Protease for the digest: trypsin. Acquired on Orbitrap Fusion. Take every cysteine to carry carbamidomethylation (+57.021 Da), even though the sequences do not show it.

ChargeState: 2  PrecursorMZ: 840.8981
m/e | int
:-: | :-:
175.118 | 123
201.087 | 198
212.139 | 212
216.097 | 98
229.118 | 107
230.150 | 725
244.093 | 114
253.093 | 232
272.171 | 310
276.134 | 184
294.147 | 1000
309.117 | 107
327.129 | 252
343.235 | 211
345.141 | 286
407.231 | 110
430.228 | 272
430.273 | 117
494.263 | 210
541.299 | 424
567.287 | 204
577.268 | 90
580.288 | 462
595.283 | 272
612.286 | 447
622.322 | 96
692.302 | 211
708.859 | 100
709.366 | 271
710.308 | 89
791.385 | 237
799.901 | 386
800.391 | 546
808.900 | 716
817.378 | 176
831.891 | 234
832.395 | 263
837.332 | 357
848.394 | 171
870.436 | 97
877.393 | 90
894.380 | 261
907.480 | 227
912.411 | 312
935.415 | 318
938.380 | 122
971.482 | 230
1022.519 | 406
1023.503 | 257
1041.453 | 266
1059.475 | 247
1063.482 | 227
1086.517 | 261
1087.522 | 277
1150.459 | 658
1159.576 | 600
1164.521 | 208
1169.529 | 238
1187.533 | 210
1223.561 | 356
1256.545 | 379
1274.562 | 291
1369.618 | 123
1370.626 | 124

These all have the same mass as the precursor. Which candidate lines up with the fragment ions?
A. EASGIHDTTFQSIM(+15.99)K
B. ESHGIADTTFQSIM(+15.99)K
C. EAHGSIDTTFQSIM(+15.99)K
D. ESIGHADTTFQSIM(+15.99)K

EASGIHDTTFQSIM(+15.99)K, candidate A.

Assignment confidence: 0.99
Peak identities:
294.147 → y2 +M(+15.99)K
407.231 → y3 +I
494.263 → y4 +S
622.322 → y5 +Q
870.436 → y7 +TF
971.482 → y8 +T
1086.517 → y9 +D
1223.561 → y10 +H
612.286 → y10^2+
201.087 → b2 +EA
345.141 → b4 +SG
595.283 → b6 +IH
710.308 → b7 +D
912.411 → b9 +TT
1059.475 → b10 +F
1187.533 → b11 +Q
1274.562 → b12 +S
230.150 → y2-CH4SO
343.235 → y3-CH4SO
1022.519 → y9-CH4SO
1159.576 → y10-CH4SO
580.288 → y10-CH4SO^2+
327.129 → b4-H2O
577.268 → b6-H2O
692.302 → b7-H2O
1041.453 → b10-H2O
1169.529 → b11-H2O
1256.545 → b12-H2O
1370.626 → b13-NH3
567.287 → a6
808.900 → parent-CH4SO^2+
831.891 → parent-H2O^2+
216.097 → QS internal
253.093 → HD internal
276.134 → FQ internal
832.395 → parent-H2O^2+ M+1
1087.522 → y9 M+1